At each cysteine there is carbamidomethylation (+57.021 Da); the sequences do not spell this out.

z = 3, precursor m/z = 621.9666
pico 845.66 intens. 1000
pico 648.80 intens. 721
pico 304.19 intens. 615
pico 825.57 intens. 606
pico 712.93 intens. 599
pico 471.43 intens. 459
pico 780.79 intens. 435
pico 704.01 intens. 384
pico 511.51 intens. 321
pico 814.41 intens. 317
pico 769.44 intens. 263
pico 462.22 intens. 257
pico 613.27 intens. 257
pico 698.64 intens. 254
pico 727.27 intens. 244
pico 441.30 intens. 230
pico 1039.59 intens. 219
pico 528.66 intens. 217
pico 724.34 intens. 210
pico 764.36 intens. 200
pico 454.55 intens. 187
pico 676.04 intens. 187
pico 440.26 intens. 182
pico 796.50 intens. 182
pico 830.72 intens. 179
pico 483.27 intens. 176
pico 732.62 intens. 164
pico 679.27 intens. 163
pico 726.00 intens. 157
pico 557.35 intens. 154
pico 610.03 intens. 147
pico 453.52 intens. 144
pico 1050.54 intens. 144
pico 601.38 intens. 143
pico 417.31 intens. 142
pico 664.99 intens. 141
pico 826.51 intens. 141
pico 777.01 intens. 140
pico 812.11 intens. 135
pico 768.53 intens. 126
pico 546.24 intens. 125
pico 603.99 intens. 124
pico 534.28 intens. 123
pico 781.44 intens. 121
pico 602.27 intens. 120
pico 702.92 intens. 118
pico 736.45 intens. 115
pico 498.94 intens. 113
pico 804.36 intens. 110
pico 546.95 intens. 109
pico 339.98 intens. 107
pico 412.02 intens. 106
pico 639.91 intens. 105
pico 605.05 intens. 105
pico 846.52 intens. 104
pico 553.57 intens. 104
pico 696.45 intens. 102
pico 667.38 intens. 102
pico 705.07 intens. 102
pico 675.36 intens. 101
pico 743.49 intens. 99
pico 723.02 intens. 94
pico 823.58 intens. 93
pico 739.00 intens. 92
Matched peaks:
y2	304.19
y3	417.31
b5	440.26
y9-H3PO4 2+ or y8 2+	471.43
y4	546.24
y11 2+	648.80
b14-H3PO4 2+	675.36
b7	696.45
y12-H2O 2+	704.01
y12 2+	712.93
b14 2+	724.34
y5	727.27
y13 2+	769.44
b15 2+	780.79
b16-H3PO4 2+ or y6-H2O	796.50
y6	814.41
b8	825.57
b8 isotope	826.51
b16 2+	845.66
y9	1039.59
b11	1050.54
Likeliest peptide: AAALLQQEPGAST(ph)ELER - toss-up, 55%; alternatively AAALLQQEPGAS(ph)TELER - toss-up, 45%

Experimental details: The proteins were cleaved with trypsin. Which instrument? LTQ Orbitrap. Fragment tolerance: 0.5 m/z.